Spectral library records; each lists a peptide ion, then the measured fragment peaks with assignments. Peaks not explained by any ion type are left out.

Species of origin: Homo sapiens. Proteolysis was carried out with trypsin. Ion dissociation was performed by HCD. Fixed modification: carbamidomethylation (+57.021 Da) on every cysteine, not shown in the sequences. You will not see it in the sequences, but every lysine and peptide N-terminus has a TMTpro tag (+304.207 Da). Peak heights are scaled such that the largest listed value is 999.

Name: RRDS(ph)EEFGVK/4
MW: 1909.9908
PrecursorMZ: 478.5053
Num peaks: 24
120.080 381 Imm-F
157.097 85 GV internal
244.819 48 b3^3
272.134 16 RD internal
305.213 76 cleaved tag
309.212 30 b2^2
358.212 23 b3-17^2
366.725 40 b3^2
386.513 109 b6^3
434.293 15 y1-17
435.536 22 b7^3
451.318 999 y1
454.543 54 b8^3
465.756 78 b5-98^2
514.744 34 b5^2
530.277 183 b6-98^2
550.387 84 y2
579.266 168 b6^2
603.811 66 b7-98^2
607.408 109 y3
632.322 341 b8-98^2
652.800 53 b7^2
672.303 25 b8-18^2
681.310 189 b8^2
Est. probability: 0.99

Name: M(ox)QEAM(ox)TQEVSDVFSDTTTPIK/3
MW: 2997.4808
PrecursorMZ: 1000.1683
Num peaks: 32
120.080 272 Imm-F
302.134 50 VSD internal
305.213 253 cleaved tag
331.232 39 y3^2
359.155 48 TQE internal
433.308 38 y1-18
451.318 692 y1
452.248 130 b1
564.402 97 y2
580.306 92 b2
645.351 73 b3-64
661.455 999 y3
709.348 167 b3
716.387 109 b4-64
762.502 235 y4
780.386 266 b4
863.421 87 b5-64
863.549 124 y5
927.420 225 b5
964.469 44 b6-64
964.598 76 y6
1028.467 117 b6
1079.621 38 y7
1156.524 93 b7
1166.655 73 y8
1221.567 68 b8-64
1285.567 79 b8
1313.722 38 y9
1314.723 48 y9 isotope
1320.635 45 b9-64
1384.632 87 b9
1685.762 42 b12
Est. probability: 0.99

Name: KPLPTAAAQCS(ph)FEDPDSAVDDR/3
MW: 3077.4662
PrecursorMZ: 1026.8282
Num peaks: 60
120.080 38 Imm-F
158.092 43 y1-17
175.118 347 y1
181.097 30 PT-18 internal
185.092 22 DP-28 internal
199.107 23 PT internal
200.102 23 AQ internal
213.086 46 DP internal
252.134 29 PTA-18 internal
270.144 34 PTA internal
273.119 38 y2-17
282.108 22 PDS-18 internal
290.145 432 y2
300.118 45 PDS internal
305.214 87 cleaved tag
341.181 39 PTAA internal
369.261 122 b1^2
371.155 38 PDSA internal
388.146 31 y3-17
405.172 66 y3
474.329 201 b3^2
504.240 45 y4
540.276 29 PTAAAQ internal
573.379 127 b5^2
575.276 45 y5
585.250 24 PDSAVD internal
599.893 27 b6-18^2
608.898 157 b6^2
644.298 26 y6-18
644.416 246 b7^2
662.308 381 y6
679.935 198 b8^2
709.519 39 a1
737.514 289 b1
743.963 183 b9^2
777.334 28 y7
823.979 28 b10^2
856.377 75 y8-18
857.370 20 y8-17
858.490 47 b11-98^2
874.387 999 y8
919.656 39 a3
932.023 20 b12-98^2
947.651 125 b3
989.413 117 y9
994.167 185 parent-98^3
1054.058 53 b14-98^2
1103.045 55 b14^2
1118.454 69 y10
1145.752 29 b5
1216.788 38 b6
1265.524 60 y11
1287.824 51 b7
1334.546 70 y12-98
1358.860 52 b8
1486.921 37 b9
1494.576 72 y13-98
1693.667 41 y15-98
2033.848 22 y19-98
2243.969 21 y21-98
Est. probability: 0.99

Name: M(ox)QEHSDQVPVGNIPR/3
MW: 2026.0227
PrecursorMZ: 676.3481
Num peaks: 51
158.092 24 y1-17
169.133 101 VP-28 internal
172.071 14 GN internal
175.119 60 y1
197.128 57 VP internal
225.098 20 HS internal
244.092 15 DQ internal
254.149 26 PVG internal
255.144 122 y2-17
267.108 18 EH internal
271.139 15 VGN internal
272.171 113 y2
305.213 23 cleaved tag
340.124 24 HSD internal
368.192 130 PVGN internal
376.723 49 y7^2
385.255 20 y3
423.708 93 b4^2
452.248 45 b1
467.223 48 b5^2
468.182 25 HSDQ internal
481.275 76 PVGNI internal
499.296 16 y4
515.731 41 b6-18^2
516.308 63 b2-64
524.736 189 b6^2
556.318 115 y5
579.761 23 b7-18^2
580.306 48 b2
588.766 243 b7^2
638.300 67 b8^2
645.350 162 b3-64
655.014 62 parent-64^3
655.386 73 y6
670.344 18 parent-18^3
681.353 23 a3
709.349 123 b3
735.408 30 y7-17
752.438 999 y7
782.409 28 b4-64
846.408 19 b4
851.507 112 y8
962.539 45 y9-17
979.564 114 y9
984.466 26 b6-64
1094.590 92 y10
1112.525 20 b7-64
1181.623 126 y11
1275.589 13 b8
1318.682 23 y12
1319.682 27 y12 isotope
Est. probability: 0.99

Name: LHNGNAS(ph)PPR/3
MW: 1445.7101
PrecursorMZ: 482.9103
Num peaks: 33
157.108 27 y1-18
158.092 80 y1-17
172.071 63 NG internal
175.119 397 y1
185.116 21 y3^2
252.109 50 HN internal
255.145 148 y2-17
272.171 136 y2
278.182 251 b2^2
305.213 293 cleaved tag
309.129 25 HNG internal
335.203 262 b3^2
351.213 57 y3-18
352.197 114 y3-17
363.714 143 b4^2
369.224 634 y3
390.302 283 a1
412.222 93 b5-17^2
418.297 999 b1
420.735 114 b5^2
438.245 87 y4-98
450.250 110 parent-98^3
456.253 113 b6^2
477.234 31 parent-17^3
490.765 98 b7-98^2
509.281 237 y5-98
527.361 70 a2
555.356 210 b2
623.324 157 y6-98
680.345 381 y7-98
794.388 291 y8-98
892.363 23 y8
931.447 37 y9-98
Est. probability: 0.99

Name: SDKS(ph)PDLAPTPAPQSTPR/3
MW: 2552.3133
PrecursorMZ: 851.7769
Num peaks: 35
158.092 65 y1-17
175.118 576 y1
255.144 156 y2-17
272.171 184 y2
295.139 57 PQS-18 internal
305.213 176 cleaved tag
313.150 76 PQS internal
392.245 64 b1
414.197 76 PQST internal
460.250 63 y4
504.800 685 b4-98^2
507.271 252 b2
610.840 328 b6-98^2
659.828 245 b6^2
667.382 164 b7-98^2
668.333 76 y6-17
685.360 291 y6
702.901 299 b8-98^2
716.371 127 b7^2
751.888 126 b8^2
752.390 144 b8^2 isotope
756.395 55 y7
819.117 401 parent-98^3
819.451 860 parent-98^3 isotope
846.107 90 parent-17^3
853.447 459 y8
954.499 79 y9
975.037 63 y16-98^2
1008.595 52 b4-98
1033.538 57 y10-18
1051.548 999 y10
1122.586 261 y11
1235.669 492 y12
1447.748 406 y14
1448.752 448 y14 isotope
Est. probability: 0.99